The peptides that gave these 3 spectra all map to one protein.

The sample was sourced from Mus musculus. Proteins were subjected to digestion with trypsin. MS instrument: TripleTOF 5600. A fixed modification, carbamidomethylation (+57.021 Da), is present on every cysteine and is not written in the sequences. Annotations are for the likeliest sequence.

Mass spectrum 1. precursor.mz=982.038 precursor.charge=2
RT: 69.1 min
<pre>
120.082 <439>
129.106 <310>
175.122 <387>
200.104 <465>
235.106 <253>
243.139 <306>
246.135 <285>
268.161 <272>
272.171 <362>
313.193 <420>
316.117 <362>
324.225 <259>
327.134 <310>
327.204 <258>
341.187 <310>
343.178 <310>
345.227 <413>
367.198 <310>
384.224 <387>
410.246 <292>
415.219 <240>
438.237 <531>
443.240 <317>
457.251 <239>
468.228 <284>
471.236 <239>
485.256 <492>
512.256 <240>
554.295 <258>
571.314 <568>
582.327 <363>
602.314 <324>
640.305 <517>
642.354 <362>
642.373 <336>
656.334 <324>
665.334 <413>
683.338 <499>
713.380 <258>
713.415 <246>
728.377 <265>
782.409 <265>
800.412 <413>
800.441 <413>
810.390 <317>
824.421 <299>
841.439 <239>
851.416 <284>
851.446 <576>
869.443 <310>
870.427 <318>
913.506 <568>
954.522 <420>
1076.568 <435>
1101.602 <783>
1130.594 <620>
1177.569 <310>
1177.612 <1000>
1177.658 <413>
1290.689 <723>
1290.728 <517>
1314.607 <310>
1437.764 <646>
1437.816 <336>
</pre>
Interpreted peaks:
- 175.122: y1 +R
- 345.227: y3 +GL
- 571.314: y5 +PE
- 642.354: y6 +A
- 713.380: y7 +A
- 800.412: y8 +S
- 913.506: y9 +L
- 457.251: y9(2+)
- 1076.568: y10 +Y
- 1177.612: y11 +T
- 1290.689: y12 +I
- 1437.764: y13 +F
- 200.104: b2 +AQ
- 313.193: b3 +L
- 384.224: b4 +A
- 554.295: y5-NH3
- 782.409: y8-H2O
- 367.198: b4-NH3
- 438.237: b5-NH3
- 656.334: b7-NH3
- 120.082: imm(F)
Peptide: AQLAAAFITYLSAAPEGLR, 99%

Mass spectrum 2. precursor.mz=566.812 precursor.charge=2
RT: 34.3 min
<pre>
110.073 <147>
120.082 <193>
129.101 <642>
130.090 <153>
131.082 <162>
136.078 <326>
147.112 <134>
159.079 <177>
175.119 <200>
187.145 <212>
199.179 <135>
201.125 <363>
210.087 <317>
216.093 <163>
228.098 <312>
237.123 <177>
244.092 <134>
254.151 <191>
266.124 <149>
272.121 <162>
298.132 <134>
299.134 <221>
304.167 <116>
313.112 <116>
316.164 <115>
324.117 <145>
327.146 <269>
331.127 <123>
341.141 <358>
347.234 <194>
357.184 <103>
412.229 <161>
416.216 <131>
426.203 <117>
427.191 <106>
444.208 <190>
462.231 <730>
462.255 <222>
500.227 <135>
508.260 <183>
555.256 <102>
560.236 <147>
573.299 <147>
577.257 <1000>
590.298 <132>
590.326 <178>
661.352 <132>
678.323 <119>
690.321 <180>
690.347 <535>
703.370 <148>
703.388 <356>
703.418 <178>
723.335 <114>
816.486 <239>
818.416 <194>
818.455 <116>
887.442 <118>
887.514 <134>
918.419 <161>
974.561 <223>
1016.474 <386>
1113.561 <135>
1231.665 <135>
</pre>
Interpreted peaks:
- 147.112: y1 +K
- 347.234: y3 +SL
- 462.255: y4 +D
- 590.326: y5 +Q
- 703.388: y6 +I
- 816.486: y7 +L
- 887.514: y8 +A
- 974.561: y9 +S
- 159.079: b2 +AS
- 129.101: y1-H2O
- 573.299: y5-NH3
- 228.098: b3-H2O
- 299.134: b4-H2O
- 131.082: a2
Peptide: ASSALIQDSLK, 99%

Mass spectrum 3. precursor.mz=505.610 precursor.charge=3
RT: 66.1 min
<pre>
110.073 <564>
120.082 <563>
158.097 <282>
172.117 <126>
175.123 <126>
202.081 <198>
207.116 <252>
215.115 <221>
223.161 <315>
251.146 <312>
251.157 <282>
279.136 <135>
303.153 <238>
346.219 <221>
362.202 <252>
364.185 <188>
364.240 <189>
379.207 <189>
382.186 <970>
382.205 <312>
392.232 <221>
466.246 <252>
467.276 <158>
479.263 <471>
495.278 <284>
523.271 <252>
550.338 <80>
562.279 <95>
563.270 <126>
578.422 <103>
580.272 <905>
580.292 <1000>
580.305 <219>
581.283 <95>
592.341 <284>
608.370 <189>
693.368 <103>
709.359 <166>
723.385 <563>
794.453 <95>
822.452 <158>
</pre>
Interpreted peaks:
- 175.123: y1 +R
- 379.207: y3 +FG
- 466.246: y4 +S
- 523.271: y5 +G
- 580.292: y6 +G
- 693.368: y7 +I
- 382.186: b3 +MLH
- 495.278: b4 +L
- 608.370: b5 +L
- 723.385: b6 +D
- 362.202: b6(2+)
- 822.452: b7 +V
- 215.115: y2-NH3
- 562.279: y6-H2O
- 563.270: y6-NH3
- 364.185: b3-H2O
- 479.263: HLLD internal
- 110.073: imm(H)
- 120.082: imm(F)
Peptide: MLHLLDVIGGSFGR, 99%

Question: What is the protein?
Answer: Cytoplasmic dynein 2 heavy chain 1 (Dync2h1, Q45VK7).